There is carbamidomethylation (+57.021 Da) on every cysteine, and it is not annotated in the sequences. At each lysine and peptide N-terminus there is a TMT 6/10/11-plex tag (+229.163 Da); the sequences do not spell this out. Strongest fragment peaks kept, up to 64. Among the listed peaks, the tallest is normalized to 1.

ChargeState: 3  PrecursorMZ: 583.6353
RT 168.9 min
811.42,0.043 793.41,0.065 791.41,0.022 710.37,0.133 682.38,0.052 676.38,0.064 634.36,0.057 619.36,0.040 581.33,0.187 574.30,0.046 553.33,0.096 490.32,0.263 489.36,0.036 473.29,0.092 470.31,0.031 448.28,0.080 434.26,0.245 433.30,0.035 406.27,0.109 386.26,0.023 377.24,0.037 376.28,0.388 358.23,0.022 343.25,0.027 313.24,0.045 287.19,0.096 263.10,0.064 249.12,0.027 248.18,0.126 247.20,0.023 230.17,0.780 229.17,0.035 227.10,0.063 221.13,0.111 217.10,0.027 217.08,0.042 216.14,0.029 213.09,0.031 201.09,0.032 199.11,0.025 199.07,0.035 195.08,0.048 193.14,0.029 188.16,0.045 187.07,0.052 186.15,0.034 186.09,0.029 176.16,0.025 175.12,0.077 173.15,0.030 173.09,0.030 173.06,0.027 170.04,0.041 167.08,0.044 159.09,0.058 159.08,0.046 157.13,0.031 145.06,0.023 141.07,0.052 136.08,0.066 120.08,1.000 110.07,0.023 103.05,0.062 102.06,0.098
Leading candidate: GFFETFDGENK (0.99)
Modifications: only the fixed ones | Molecular formula: C75[13C]8H119N15[15N]2O24 | Theoretical neutral mass: 1747.8823 Da | Precursor mass error: +1.0 ppm | Explained intensity: 72% | Backbone bonds with an ion: 10 of 10 | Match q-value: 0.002 | Observed mass: 1747.884 Da
Explained peaks: 376.28 is y1, 490.32 is y2, 619.36 is y3, 676.38 is y4, 791.41 is y5, 287.19 is b1, 434.26 is b2, 581.33 is b3, 710.37 is b4, 811.42 is b5, 473.29 is y2-NH3, 793.41 is b5-H2O, 406.27 is a2, 553.33 is a3, 682.38 is a4, 145.06 is internal DG-CO, 159.08 is internal GE-CO, 173.06 is internal DG, 187.07 is internal GE, 221.13 is internal TF-CO, 249.12 is internal TF, 263.10 is internal FD, 102.06 is immonium E, 120.08 is immonium F, 230.17 is whole tag

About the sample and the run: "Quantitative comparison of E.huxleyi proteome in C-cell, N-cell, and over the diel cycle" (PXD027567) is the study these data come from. This sample is of Emiliania huxleyi origin. Proteins were digested with trypsin. Acquired on Q Exactive HF with HCD.